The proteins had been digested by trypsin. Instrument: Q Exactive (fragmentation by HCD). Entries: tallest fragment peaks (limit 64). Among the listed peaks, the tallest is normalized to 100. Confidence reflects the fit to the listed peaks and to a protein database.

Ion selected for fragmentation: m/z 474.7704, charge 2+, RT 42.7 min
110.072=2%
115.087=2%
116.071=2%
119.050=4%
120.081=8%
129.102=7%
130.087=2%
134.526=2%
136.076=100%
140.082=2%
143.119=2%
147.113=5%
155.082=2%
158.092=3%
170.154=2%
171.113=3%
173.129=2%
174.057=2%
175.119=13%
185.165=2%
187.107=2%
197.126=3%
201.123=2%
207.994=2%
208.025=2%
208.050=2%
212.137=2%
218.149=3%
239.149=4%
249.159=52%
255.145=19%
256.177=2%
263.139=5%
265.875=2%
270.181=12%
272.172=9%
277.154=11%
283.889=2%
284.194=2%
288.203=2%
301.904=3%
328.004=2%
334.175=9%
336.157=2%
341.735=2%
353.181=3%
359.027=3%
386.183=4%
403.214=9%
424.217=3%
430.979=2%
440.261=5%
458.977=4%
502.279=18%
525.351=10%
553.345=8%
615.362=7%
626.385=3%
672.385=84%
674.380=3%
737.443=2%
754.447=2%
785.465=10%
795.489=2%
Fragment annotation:
- 175.119: y1 +R
- 272.172: y2 +P
- 403.214: y3 +M
- 502.279: y4 +V
- 615.362: y5 +L
- 672.385: y6 +G
- 785.465: y7 +L
- 277.154: b2 +YL
- 334.175: b3 +G
- 158.092: y1-NH3
- 255.145: y2-NH3
- 386.183: y3-NH3
- 249.159: a2
- 143.119: internal LG-CO
- 171.113: internal LG
- 270.181: internal GLV
- 284.194: internal LGL
- 136.076: imm(Y)
Interpretation: YLGLVMPR, probability 0.98
Modified residues: none
Mass error: -0.0 ppm
Backbone bonds with an ion: 7 of 7
Order not fixed by the main ion series: none